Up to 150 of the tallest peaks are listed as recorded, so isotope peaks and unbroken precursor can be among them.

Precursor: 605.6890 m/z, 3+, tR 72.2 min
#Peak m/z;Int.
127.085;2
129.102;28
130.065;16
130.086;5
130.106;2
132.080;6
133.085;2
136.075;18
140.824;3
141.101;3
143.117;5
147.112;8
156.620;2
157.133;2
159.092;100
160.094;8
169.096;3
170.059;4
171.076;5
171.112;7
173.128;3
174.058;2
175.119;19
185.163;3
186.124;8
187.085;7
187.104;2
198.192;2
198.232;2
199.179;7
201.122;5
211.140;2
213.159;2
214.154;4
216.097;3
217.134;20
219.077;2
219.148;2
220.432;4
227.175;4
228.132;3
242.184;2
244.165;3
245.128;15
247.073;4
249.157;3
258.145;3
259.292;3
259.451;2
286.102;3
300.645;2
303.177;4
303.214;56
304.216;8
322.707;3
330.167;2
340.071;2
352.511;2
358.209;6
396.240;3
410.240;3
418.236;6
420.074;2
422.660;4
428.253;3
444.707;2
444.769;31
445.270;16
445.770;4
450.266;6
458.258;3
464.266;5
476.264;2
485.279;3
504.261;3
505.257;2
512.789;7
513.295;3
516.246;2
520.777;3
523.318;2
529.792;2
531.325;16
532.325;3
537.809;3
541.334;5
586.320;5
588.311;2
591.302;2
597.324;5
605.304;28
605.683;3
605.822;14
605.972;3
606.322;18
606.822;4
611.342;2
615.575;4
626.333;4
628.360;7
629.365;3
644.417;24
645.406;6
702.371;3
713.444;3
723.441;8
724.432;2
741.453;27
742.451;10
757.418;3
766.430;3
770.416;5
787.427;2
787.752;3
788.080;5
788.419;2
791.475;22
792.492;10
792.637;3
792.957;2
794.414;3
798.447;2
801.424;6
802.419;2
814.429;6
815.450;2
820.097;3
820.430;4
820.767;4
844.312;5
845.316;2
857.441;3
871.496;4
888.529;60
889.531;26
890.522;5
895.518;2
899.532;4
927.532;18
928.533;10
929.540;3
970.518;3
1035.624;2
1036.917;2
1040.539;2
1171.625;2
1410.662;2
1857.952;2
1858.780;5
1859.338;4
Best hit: IGIKESLWPFLIDKR - 0.99
Mods: none; Chemical formula: C87H139N21O21; Precursor mass error: -0.1 ppm; Bonds covered: 12 of 14; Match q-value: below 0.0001; Protein: Methionine adenosyltransferase 2 subunit beta (MAT2B, Q9NZL9); Position in protein: 313-327; Measured neutral mass: 1814.045 Da; Stretches of unproven order: I1-G2, K4-E5
Annotation: a2 = 143.117 | immonium W = 159.092 | immonium W M+1 = 160.094 | b2 = 171.112 | internal SL-28 = 173.128 | y1 = 175.119 | internal LI-28 = 199.179 | internal SL = 201.122 | internal PF-28 = 217.134 | internal LI = 227.175 | internal IK = 242.184 | internal PF = 245.128 | internal KE = 258.145 | y2 = 303.214 | y2 M+1 = 304.216 | y5(2+) = 322.707 | internal ESL = 330.167 | internal PFL = 358.209 | y6(2+) = 396.240 | y3 = 418.236 | y7(2+) = 444.769 | y7(2+) M+1 = 445.270 | y7(2+) M+2 = 445.770 | internal IKES = 458.258 | b8(2+) = 464.266 | b9(2+) = 512.789 | b9(2+) M+1 = 513.295 | internal ESLW = 516.246 | b5-18 = 523.318 | y4 = 531.325 | y4 M+1 = 532.325 | y8(2+) = 537.809 | b5 = 541.334 | b10(2+) = 586.320 | b6-17 = 611.342 | b6 = 628.360 | b6 M+1 = 629.365 | y5 = 644.417 | b7-18 = 723.441 | b7-17 = 724.432 | b7 = 741.453 | b7 M+1 = 742.451 | y12-18(2+) = 757.418 | y12(2+) = 766.430 | y6 = 791.475 | y7-17 = 871.496 | y7 = 888.529 | y7 M+1 = 889.531 | a8 = 899.532 | b8 = 927.532 | b8 M+1 = 928.533 | b8 M+2 = 929.540 | b10 = 1171.625

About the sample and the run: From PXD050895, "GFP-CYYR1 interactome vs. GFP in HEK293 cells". Organism: Homo sapiens. Sample conditions: strain: HEK293; material: cell lysate; extract: GFP-Trap affinity pull-down. Digested with trypsin. Fragmentation was carried out by HCD, with Q Exactive HF-X as the instrument.